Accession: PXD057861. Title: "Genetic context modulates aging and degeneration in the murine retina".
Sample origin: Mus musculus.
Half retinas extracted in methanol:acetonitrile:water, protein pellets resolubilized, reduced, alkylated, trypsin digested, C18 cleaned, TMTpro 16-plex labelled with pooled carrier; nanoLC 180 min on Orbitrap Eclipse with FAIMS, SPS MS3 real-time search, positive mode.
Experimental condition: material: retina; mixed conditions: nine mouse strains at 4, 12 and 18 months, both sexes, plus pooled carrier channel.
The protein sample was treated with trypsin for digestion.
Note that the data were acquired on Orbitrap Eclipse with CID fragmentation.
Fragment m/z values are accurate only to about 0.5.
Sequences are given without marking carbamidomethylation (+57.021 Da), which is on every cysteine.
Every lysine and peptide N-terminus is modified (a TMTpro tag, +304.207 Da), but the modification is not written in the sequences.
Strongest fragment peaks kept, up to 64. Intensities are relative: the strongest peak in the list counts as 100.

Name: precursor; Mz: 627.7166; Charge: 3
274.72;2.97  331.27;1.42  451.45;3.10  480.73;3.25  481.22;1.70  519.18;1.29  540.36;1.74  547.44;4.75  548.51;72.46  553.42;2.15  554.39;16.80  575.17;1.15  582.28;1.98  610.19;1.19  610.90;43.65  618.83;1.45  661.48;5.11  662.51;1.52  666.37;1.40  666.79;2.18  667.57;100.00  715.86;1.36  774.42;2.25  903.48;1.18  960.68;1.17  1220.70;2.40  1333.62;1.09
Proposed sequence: DIELQGFLIPK, high
PTMs: only the fixed ones
Formula: C76[13C]14H147N15[15N]4O23
Mass error: +0.6 ppm
Marked peaks: 274.72 [y2^2+], 451.45 [y1], 548.51 [y2], 661.48 [y3], 667.57 [b9^2+], 774.42 [y4], 960.68 [b6], 1220.70 [b8]